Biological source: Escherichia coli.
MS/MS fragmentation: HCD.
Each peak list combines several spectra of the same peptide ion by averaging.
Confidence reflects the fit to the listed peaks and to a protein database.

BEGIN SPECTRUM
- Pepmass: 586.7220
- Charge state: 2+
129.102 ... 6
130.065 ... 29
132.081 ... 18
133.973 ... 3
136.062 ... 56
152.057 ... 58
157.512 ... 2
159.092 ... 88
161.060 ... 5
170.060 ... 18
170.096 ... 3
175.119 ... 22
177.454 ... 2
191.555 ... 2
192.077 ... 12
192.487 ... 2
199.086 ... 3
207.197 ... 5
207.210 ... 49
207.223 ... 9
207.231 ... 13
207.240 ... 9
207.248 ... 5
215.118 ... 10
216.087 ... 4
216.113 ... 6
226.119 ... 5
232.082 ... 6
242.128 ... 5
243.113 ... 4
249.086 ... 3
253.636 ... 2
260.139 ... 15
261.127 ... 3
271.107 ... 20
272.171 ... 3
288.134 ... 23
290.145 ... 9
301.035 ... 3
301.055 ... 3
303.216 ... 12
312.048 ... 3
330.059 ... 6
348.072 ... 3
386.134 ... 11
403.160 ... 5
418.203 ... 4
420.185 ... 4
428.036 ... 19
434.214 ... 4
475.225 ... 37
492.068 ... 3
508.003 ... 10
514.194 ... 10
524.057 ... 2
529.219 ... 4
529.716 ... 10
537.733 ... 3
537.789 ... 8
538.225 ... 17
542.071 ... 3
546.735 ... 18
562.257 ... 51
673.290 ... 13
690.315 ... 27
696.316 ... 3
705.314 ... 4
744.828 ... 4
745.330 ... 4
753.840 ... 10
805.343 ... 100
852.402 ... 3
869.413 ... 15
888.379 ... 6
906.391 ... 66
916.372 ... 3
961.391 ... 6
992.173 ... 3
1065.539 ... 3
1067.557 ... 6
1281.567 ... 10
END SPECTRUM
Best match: WT[Phospho]DQSGQDR
Match probability: 0.99
Modified residues: phosphorylation on T2
Elemental formula: C44H66N15O21P
Calculated monoisotopic mass: 1171.4295 Da
Bond coverage: 7 of 8
Protein match: Single-stranded DNA-binding protein (ssb, P0AGE0)
Residues: 89-97
Stretches of unproven order: W1-T2
What each peak is: y(7) = 805.343, Imm-W = 159.092, y(5) = 562.257, y(4) = 475.225, y(6) = 690.315, y(1) = 175.119, y(6)-NH3 = 673.290, y(2) = 290.145, y(8)-H3PO4 = 888.379, y(3) = 418.203, parent-H3PO4(2+) = 537.733